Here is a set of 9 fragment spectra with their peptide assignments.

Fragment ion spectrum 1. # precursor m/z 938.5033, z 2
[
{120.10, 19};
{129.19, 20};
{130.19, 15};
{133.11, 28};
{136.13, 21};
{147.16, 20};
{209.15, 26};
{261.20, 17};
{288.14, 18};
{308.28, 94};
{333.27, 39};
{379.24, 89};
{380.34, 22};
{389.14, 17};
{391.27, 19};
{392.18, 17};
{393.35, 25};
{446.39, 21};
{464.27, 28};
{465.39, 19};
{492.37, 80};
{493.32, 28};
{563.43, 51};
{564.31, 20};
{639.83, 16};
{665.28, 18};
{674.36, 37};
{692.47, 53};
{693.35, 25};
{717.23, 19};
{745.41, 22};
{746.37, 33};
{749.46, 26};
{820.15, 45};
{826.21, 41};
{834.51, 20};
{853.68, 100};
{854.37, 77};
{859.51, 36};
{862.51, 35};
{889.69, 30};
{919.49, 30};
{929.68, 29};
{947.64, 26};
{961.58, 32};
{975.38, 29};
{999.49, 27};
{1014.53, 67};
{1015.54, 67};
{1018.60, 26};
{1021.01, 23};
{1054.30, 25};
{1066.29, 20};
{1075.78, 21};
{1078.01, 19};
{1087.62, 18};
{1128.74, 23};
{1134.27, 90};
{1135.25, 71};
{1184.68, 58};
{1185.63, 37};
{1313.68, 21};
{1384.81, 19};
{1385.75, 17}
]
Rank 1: VAHALAEGLGVIAC[+125.0477]IGEK (fairly confident, 90%)
Fragment annotation:
ion	m/z
y1	147.16
y3	333.27
y4	446.39
y5	674.36
y6	745.41
y9	1014.53
y11	1184.68
y12	1313.68
y13	1384.81
y16++	853.68
b3	308.28
b4	379.24
b5	492.37
b6	563.43
b7	692.47
b8	749.46
b9	862.51
b10	919.49
b11	1018.60
y1-H2O	129.19
a5	464.27
a9	834.51
parent-H2O++	929.68
b4 iso1	380.34
b5 iso1	493.32
b6 iso1	564.31
b7 iso1	693.35
y11 iso1	1185.63
y13 iso1	1385.75

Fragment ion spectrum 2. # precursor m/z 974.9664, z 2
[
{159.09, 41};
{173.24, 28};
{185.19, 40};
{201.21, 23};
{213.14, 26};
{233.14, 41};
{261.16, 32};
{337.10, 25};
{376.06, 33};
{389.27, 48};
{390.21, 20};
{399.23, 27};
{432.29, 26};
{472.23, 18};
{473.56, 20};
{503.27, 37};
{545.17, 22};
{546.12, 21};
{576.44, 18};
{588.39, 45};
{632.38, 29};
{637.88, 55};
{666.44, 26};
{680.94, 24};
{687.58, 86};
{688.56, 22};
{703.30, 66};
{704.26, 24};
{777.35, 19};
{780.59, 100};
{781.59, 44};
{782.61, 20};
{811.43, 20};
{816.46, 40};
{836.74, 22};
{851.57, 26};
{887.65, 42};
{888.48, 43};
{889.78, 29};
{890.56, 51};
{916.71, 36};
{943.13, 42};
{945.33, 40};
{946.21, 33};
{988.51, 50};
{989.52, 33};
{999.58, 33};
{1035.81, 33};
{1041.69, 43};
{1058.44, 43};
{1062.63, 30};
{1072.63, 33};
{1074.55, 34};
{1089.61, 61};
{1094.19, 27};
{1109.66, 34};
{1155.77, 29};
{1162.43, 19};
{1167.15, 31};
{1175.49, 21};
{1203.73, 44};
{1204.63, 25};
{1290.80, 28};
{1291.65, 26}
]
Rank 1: AVC[+125.0477]M[+15.9949]LSNTTAIAEAWAR (fairly confident, 90%)
Fragment annotation:
ion	m/z
y3	432.29
y4	503.27
y5	632.38
y6	703.30
y7	816.46
y8	887.65
y9	988.51
y10	1089.61
y11	1203.73
y12	1290.80
b3	399.23
immonium W	159.09
y6 iso1	704.26
y9 iso1	989.52
y11 iso1	1204.63
y12 iso1	1291.65

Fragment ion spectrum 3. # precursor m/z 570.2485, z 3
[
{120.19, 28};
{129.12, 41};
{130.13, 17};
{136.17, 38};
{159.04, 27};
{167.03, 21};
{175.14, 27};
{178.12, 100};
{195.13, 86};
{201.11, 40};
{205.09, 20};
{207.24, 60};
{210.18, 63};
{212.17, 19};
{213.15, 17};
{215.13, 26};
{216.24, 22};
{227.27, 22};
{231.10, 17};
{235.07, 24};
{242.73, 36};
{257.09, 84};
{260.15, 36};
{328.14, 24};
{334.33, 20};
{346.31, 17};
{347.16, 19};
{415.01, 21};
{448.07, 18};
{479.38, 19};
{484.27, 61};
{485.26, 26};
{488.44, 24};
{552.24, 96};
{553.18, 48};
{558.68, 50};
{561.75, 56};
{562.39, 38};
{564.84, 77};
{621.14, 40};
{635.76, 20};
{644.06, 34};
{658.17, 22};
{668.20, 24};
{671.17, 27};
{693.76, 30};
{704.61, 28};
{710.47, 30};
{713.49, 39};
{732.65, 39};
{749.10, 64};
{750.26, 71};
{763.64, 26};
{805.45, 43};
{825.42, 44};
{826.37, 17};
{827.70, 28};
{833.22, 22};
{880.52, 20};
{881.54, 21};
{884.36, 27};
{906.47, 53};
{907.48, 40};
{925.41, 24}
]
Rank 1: GHQFSC[+125.0477]VC[+125.0477]LHGDR (fairly confident, 90%)
Fragment annotation:
ion	m/z
y1	175.14
y3	347.16
y4	484.27
y4++	242.73
y6	825.42
y10++	693.76
b2	195.13
b7	884.36
b11++	710.47
a2	167.03
immonium F	120.19
y4 iso1	485.26

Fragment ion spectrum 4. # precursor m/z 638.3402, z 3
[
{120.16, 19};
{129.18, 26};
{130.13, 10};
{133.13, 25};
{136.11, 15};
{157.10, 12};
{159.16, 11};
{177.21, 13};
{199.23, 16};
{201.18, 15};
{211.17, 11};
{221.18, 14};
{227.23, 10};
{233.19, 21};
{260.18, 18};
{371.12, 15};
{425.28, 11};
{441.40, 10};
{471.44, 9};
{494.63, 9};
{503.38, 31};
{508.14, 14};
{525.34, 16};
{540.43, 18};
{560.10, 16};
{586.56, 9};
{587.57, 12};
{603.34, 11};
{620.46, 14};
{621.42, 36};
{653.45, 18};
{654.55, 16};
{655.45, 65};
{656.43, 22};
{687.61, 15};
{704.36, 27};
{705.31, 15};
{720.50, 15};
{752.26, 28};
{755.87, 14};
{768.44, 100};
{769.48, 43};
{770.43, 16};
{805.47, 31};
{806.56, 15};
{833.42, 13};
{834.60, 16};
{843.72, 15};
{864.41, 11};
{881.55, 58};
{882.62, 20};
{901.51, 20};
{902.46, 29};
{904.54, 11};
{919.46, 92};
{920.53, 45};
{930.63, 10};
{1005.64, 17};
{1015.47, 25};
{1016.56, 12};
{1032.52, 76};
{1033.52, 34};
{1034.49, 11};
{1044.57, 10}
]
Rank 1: DLKPSNLLLNTTC[+125.0477]DLK (fairly confident, 85%)
Fragment annotation:
ion	m/z
y2	260.18
y4	603.34
y5	704.36
y6	805.47
y7	919.46
y8	1032.52
b6	655.45
b7	768.44
b8	881.55
b8++	441.40
y1-H2O	129.18
y7-NH3	902.46
y8-NH3	1015.47
b2-H2O	211.17
a2	201.18
b6 iso1	656.43
y5 iso1	705.31
b7 iso1	769.48
y6 iso1	806.56
b8 iso1	882.62
y7 iso1	920.53
y8-NH3 iso1	1016.56
y8 iso1	1033.52

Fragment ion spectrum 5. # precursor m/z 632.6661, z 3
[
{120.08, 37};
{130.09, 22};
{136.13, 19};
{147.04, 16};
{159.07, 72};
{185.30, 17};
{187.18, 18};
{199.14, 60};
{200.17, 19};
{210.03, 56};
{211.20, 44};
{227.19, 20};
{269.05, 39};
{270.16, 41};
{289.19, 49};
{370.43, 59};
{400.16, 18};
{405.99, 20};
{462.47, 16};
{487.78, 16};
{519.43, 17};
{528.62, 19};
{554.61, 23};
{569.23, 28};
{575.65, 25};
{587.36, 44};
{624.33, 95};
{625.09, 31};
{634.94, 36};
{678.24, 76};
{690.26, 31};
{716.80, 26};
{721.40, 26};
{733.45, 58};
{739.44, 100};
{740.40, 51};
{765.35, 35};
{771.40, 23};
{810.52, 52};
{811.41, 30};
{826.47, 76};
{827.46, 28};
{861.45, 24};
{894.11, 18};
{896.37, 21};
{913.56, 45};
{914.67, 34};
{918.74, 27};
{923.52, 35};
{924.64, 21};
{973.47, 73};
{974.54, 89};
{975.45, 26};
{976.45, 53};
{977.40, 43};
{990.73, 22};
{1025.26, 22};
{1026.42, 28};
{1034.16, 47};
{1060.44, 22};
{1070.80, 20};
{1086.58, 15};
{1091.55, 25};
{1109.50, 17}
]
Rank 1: IHAC[+125.0477]LYFIAPTGHSLK (fairly confident, 90%)
Fragment annotation:
ion	m/z
y1	147.04
y7	739.44
y7++	370.43
y8	810.52
y8++	405.99
y9	923.52
y9++	462.47
y10	1070.80
b6	826.47
b7	973.47
b8	1086.58
b11++	678.24
y1-NH3	130.09
y7-H2O	721.40
immonium F	120.08
immonium Y	136.13
y7 iso1	740.40
y8 iso1	811.41
b6 iso1	827.46
y9 iso1	924.64

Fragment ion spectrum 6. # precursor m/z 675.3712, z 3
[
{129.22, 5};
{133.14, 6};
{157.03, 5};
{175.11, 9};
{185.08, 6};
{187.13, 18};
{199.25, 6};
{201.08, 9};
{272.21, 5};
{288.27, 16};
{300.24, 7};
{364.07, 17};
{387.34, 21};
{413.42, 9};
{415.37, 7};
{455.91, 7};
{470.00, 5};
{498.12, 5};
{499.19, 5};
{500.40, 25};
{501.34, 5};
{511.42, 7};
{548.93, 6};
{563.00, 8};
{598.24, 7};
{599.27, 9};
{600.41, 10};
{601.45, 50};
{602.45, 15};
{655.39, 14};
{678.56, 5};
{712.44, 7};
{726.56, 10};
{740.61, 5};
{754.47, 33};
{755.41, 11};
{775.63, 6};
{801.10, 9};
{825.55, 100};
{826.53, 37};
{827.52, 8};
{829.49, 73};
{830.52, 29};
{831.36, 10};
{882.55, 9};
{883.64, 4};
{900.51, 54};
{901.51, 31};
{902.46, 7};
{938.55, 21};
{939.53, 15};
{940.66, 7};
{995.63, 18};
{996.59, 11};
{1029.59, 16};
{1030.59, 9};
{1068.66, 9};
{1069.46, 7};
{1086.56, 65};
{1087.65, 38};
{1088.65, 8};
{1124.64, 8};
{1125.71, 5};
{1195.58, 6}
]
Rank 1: LIHFSGVALGEAC[+125.0477]TIVLR (fairly confident, 90%)
Fragment annotation:
ion	m/z
y1	175.11
y2	288.27
y3	387.34
y4	500.40
y5	601.45
y6	829.49
y6++	415.37
y7	900.51
y8	1029.59
y9	1086.56
y10++	600.41
b4	511.42
b6	655.39
b7	754.47
b8	825.55
b8++	413.42
b9	938.55
b9++	470.00
b10	995.63
b11	1124.64
b11++	563.00
b12	1195.58
b13++	712.44
y7-H2O	882.55
a2	199.25
a7	726.56
y4 iso1	501.34
y5 iso1	602.45
b7 iso1	755.41
b8 iso1	826.53
y6 iso1	830.52
y7-H2O iso1	883.64
y7 iso1	901.51
b9 iso1	939.53
b10 iso1	996.59
y8 iso1	1030.59
y9 iso1	1087.65
b11 iso1	1125.71

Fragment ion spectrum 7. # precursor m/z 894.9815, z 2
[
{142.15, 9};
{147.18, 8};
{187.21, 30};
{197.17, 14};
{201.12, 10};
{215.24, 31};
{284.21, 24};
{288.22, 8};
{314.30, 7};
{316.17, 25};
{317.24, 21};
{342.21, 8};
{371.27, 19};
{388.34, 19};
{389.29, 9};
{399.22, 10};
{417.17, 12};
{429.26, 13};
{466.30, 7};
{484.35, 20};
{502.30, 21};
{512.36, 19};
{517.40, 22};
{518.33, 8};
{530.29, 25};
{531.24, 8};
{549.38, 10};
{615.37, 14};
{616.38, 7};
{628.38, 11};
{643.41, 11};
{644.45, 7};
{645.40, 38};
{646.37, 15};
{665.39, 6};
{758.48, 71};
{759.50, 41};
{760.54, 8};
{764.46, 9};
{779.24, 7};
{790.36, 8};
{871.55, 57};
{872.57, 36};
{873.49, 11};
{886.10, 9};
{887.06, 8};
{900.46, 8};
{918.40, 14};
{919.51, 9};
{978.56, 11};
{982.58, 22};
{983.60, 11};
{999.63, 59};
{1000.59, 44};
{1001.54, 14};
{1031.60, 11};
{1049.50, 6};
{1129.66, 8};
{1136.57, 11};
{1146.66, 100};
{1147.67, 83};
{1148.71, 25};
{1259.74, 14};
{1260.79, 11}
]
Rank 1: ITSC[+125.0477]IFQLLQEAGIK (fairly confident, 90%)
Fragment annotation:
ion	m/z
y1	147.18
y3	317.24
y4	388.34
y5	517.40
y6	645.40
y7	758.48
y8	871.55
y9	999.63
y10	1146.66
y11	1259.74
b2	215.24
b4	530.29
b5	643.41
b6	790.36
b7	918.40
b8	1031.60
y4-NH3	371.27
y6-NH3	628.38
y9-NH3	982.58
y10-NH3	1129.66
b2-H2O	197.17
b3-H2O	284.21
b4-H2O	512.36
b7-H2O	900.46
a2	187.21
a4	502.30
a5	615.37
parent-H2O++	886.10
y5 iso1	518.33
b4 iso1	531.24
y6 iso1	646.37
y7 iso1	759.50
y8 iso1	872.57
b7 iso1	919.51
y9-NH3 iso1	983.60
y9 iso1	1000.59
y10 iso1	1147.67
y11 iso1	1260.79

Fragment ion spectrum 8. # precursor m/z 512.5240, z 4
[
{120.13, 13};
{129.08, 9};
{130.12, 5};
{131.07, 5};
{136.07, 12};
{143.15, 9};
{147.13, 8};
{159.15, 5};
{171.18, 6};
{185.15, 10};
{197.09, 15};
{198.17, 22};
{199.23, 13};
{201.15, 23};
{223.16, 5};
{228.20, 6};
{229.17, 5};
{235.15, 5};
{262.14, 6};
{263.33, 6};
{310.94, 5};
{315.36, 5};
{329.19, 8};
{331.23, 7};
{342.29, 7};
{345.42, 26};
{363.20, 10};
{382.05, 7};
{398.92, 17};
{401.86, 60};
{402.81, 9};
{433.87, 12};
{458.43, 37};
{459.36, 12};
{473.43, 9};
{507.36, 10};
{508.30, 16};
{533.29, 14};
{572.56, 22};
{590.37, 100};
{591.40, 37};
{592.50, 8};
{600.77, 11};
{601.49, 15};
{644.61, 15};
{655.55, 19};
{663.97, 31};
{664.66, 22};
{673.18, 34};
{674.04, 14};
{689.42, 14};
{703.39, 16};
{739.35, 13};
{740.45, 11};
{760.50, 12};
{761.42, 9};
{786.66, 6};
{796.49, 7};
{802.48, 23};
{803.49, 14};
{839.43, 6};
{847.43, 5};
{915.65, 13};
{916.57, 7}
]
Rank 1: HRPQVAIIC[+125.0477]GSGLGGLTDK (fairly confident, 90%)
Fragment annotation:
ion	m/z
y1	147.13
y2	262.14
y3	363.20
y5	533.29
y6	590.37
y7	703.39
y8	760.50
y9	847.43
b6	689.42
b6++	345.42
b7	802.48
b7++	401.86
b8	915.65
b8++	458.43
b9++	572.56
b10++	600.77
b11++	644.61
b12++	673.18
b15++	786.66
y1-H2O	129.08
b12-H2O++	663.97
parent-H2O++++	508.30
y6 iso1	591.40
b7 iso1	803.49
b8 iso1	916.57

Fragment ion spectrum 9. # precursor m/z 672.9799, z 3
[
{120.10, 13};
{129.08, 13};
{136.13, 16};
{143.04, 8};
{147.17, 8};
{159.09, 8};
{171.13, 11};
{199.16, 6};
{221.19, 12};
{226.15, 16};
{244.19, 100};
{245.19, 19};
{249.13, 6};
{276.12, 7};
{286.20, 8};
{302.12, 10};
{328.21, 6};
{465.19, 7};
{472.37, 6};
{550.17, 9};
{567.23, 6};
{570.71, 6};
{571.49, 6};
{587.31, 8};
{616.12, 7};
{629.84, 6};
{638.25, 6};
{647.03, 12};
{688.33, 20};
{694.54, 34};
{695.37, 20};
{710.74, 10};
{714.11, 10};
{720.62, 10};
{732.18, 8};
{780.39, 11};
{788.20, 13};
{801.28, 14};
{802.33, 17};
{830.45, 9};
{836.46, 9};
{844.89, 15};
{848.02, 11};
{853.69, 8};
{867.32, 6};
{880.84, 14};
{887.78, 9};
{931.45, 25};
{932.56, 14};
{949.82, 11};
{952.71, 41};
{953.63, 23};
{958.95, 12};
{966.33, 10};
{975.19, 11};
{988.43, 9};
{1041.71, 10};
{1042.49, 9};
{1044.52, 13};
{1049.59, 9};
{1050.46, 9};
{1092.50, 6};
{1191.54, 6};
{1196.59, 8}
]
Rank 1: IGDEYFTFITDC[+125.0477]KDPK (fairly confident, 90%)
Fragment annotation:
ion	m/z
y1	147.17
y2	244.19
y6	830.45
y7	931.45
y8	1044.52
y9	1191.54
y10++	647.03
y11++	720.62
y12++	802.33
y15++	952.71
b2	171.13
b3	286.20
b14++	887.78
y1-H2O	129.08
y2-H2O	226.15
y9-H2O++	587.31
a2	143.04
immonium F	120.10
immonium Y	136.13
y7 iso1	932.56

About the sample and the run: Sample species: Homo sapiens. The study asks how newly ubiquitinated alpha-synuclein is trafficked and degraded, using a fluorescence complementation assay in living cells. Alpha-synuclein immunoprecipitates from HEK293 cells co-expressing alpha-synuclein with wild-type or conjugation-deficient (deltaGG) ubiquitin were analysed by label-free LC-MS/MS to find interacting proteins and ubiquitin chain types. Protein digestion was performed with trypsin. Low-resolution MS/MS; allow 0.5 m/z on fragment masses.